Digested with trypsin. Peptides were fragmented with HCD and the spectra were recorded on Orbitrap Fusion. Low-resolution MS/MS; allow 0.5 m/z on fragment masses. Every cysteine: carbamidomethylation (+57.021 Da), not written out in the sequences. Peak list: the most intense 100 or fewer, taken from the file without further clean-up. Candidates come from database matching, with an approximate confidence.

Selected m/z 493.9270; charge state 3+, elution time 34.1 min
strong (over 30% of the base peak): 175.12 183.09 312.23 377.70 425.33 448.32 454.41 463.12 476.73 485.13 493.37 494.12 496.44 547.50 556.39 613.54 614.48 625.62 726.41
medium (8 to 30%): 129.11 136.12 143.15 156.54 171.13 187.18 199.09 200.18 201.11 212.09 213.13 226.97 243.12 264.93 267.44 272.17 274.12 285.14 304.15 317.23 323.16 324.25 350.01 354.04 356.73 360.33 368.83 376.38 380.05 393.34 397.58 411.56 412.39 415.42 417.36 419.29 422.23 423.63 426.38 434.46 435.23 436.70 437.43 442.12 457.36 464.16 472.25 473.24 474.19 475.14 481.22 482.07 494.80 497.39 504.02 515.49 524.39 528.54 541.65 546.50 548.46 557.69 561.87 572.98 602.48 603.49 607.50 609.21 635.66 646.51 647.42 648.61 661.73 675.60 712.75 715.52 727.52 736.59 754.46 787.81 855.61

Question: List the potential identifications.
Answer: RQDGVGLEEALHR
How sure: 99%
Other candidates: nothing close

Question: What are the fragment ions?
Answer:
175.12 y1
312.23 y2
425.33 y3
496.44 y4
625.62 y5
754.46 y6
377.70 y6++
434.46 y7++
463.12 y8++
442.12 y12+++
285.14 b2
457.36 b4
556.39 b5
726.41 b7
528.54 b10++
129.11 a1
727.52 b7 13C

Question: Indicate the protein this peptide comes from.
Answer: DUF4164 domain-containing protein (BK022_16535, A0A1S1P5C1), residues 13 to 25 (shared; other genes: 1).

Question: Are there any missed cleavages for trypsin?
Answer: Missed cleavages: 1; C-terminal to R1.